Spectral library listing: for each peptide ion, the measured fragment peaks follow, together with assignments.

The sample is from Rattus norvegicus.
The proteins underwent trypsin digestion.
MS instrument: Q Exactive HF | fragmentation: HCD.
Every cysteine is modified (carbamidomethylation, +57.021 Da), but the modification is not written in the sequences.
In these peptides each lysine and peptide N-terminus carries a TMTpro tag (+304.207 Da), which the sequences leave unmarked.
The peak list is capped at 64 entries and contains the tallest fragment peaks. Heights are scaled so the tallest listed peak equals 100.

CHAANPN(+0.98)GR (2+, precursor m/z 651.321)
157.108 2 y1-H2O
158.093 7 y1-NH3
172.108 3
173.092 4
175.119 18 y1
181.108 2 HA-CO internal
197.104 2
198.087 3
209.103 4 HA internal
211.075 12
215.114 8 y2-NH3
230.170 4
232.141 100 y2
248.194 2
258.120 3
269.125 2
286.151 2
287.135 2
287.658 3
301.162 6
301.656 4
304.027 8
305.215 3 cleaved tag
312.130 2
329.157 3 y3-H2O
330.141 3 y3-NH3
337.174 5
347.167 8 y3
357.152 2
369.134 2
374.236 2
384.187 4
394.183 5 HAAN internal
410.167 3
411.131 2
426.209 3 y4-H2O
427.193 5 y4-NH3
437.250 5 a1
444.221 9 y4
465.245 12 b1
541.236 3 y5-NH3
574.309 6 a2
602.304 12 b2
606.262 2
629.300 3 y6
645.346 3 a3
673.342 8 b3
698.286 2
700.336 3 y7
704.302 2
744.379 6 b4
837.394 3 y8
858.419 4 b5
913.379 2
915.375 2
916.384 2
1123.471 2
1129.487 2
1140.495 3
1141.497 6
1143.504 2
1144.507 4
1145.511 5
1146.513 7
Est. probability: 0.99